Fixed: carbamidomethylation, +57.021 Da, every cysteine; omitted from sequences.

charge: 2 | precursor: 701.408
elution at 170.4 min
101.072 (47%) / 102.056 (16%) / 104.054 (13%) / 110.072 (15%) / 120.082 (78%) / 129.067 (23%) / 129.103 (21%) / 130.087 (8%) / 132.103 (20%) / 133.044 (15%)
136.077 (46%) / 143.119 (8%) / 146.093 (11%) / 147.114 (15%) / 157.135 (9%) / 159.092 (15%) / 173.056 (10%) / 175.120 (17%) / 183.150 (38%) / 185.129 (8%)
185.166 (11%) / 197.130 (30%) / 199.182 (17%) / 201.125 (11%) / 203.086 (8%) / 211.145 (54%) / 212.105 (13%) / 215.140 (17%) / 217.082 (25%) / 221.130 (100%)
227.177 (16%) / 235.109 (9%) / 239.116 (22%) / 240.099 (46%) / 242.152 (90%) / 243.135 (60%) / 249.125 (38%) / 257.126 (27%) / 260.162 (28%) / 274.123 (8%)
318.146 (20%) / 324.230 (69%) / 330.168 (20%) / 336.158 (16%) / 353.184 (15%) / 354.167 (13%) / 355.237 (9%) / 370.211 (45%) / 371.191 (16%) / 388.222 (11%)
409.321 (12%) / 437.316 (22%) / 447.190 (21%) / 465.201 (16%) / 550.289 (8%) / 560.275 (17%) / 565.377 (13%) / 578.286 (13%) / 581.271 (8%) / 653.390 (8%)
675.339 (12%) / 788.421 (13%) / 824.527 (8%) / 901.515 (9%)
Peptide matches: {"TFSELPILIQQI": 0.99}
Formula: C66H108N14O19; Theoretical neutral mass: 1400.7915 Da; Share of listed intensity explained: 57%; Bond coverage: 10 of 11; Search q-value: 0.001; Protein: Cytochrome c oxidase subunit 1 (COX1, P0C8K9); Location: 520-531; Specificity: one end was not made by the enzyme; Residues the ladder does not order: T1-F2
Annotation: {"immonium Q": 101.07, "immonium E": 102.06, "immonium F": 120.08, "y1": 132.10, "a2": 221.13, "y2-H2O": 242.15, "y2-NH3": 243.14, "b2": 249.13, "y2": 260.16, "b3-H2O": 318.15, "internal LPI": 324.23, "internal SEL": 330.17, "b3": 336.16, "internal LIQ": 355.24, "y3-H2O": 370.21, "y3-NH3": 371.19, "y3": 388.22, "internal LPIL": 437.32, "b4-H2O": 447.19, "b4": 465.20, "a5": 550.29, "b5-H2O": 560.28, "internal PILIQ": 565.38, "b5": 578.29, "b6": 675.34, "b7": 788.42, "y7": 824.53, "b8": 901.52}

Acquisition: The biological source of the sample is Candida albicans. Recorded for this sample: material: isolated mitochondria; extract: FASP trypsin digest. Proteolysis was carried out with trypsin. Data were collected with HCD fragmentation on LTQ Orbitrap Elite.